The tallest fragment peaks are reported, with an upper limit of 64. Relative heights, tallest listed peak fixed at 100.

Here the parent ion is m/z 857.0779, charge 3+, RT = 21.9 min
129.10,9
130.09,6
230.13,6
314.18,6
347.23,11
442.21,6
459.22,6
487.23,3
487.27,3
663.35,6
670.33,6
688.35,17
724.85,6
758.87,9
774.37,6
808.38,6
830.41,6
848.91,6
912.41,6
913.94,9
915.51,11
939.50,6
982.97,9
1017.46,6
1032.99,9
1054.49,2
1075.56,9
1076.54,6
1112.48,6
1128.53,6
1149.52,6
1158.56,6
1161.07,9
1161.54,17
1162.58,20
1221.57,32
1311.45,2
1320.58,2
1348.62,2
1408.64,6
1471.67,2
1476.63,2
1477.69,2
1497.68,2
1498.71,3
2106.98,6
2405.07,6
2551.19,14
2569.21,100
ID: FTAGQTHFYPAWSC(+57.02)VKPEDVTK
Chance of being right: 0.99
Modifications: carbamidomethylation on C14 | Calculated monoisotopic mass: 2568.2107 Da | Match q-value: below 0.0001 | Measured neutral mass: 2568.212 Da
Fragment annotation:
129.10,9 y1-H2O
130.09,6 ?
230.13,6 ?
314.18,6 ?
347.23,11 y3
442.21,6 int(PAWS)
459.22,6 ?
487.23,3 b5-H2O
487.27,3 ?
663.35,6 ?
670.33,6 y6-H2O
688.35,17 y6
724.85,6 ?
758.87,9 y13^2
774.37,6 y20^3
808.38,6 ?
830.41,6 ?
848.91,6 ?
912.41,6 ?
913.94,9 y15^2
915.51,11 y8
939.50,6 ?
982.97,9 ?
1017.46,6 ?
1032.99,9 y17^2
1054.49,2 b18^2
1075.56,9 y9
1076.54,6 ?
1112.48,6 ?
1128.53,6 ?
1149.52,6 ?
1158.56,6 ?
1161.07,9 y20^2
1161.54,17 b20^2
1162.58,20 y10
1221.57,32 b11
1311.45,2 ?
1320.58,2 ?
1348.62,2 ?
1408.64,6 ?
1471.67,2 ?
1476.63,2 ?
1477.69,2 ?
1497.68,2 ?
1498.71,3 y13-H2O
2106.98,6 ?
2405.07,6 b21-H2O
2551.19,14 ?
2569.21,100 ?

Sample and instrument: Cells lysed, protein cleaned on 1D SDS-PAGE gel, trypsin digestion; nanoLC C18, 45 min gradient, TripleTOF 6600plus in SWATH mode, spectral library from gel slices. Conditions of this sample: organism: Schwanniomyces etchellsii; strain: CECT 11406; material: yeast cells. Proteolytic enzyme: trypsin. MS used: TripleTOF 6600+.